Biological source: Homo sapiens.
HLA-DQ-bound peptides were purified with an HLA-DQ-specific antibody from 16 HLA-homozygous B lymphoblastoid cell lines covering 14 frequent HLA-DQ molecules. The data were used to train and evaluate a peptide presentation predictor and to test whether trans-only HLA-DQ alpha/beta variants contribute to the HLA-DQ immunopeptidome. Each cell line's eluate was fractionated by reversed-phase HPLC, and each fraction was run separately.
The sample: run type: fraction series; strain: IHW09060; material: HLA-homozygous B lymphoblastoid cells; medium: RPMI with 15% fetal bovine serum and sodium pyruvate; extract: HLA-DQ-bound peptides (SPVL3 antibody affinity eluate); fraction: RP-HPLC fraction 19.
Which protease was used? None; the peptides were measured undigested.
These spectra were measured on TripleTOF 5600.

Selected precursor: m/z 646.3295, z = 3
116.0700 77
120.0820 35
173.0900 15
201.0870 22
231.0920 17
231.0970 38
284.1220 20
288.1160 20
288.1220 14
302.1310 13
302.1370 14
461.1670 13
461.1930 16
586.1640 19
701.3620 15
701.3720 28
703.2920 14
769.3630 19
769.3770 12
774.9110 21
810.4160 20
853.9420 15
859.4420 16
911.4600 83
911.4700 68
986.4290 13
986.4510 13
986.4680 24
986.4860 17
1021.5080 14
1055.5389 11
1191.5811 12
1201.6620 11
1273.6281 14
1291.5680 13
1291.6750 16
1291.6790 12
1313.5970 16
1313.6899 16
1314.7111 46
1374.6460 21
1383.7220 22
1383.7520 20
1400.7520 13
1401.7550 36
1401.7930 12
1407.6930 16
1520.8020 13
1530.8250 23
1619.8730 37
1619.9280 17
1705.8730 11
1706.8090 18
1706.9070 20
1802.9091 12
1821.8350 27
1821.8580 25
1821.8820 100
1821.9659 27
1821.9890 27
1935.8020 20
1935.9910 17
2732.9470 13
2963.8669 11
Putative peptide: AETIKNVRTATESFASDP - 90%
Molecular formula: C82H133N23O31 | Precursor mass error: +6.6 ppm | Explained intensity: 46% | Cleavages seen: 8 of 17 | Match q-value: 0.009 | Protein match: Pyruvate kinase PKM (PKM, P14618) | Residues: 85-102 | Taxon: Homo sapiens | Residues whose order the peaks leave open: A1-E2, I4-E12
Interpreted peaks: 116.07: y1 | 120.08: immonium F | 173.09: a2 | 201.09: b2 | 231.10: y2 | 284.12: b3-H2O | 302.14: b3 | 701.37: b13++ | 774.91: b14++ | 810.42: b15++ | 853.94: b16++ | 911.46: b17++ | 1314.71: b12 | 1383.72: b13-H2O | 1401.76: b13 | 1530.83: b14-H2O | 1619.87: b15 | 1706.91: b16 | 1821.88: b17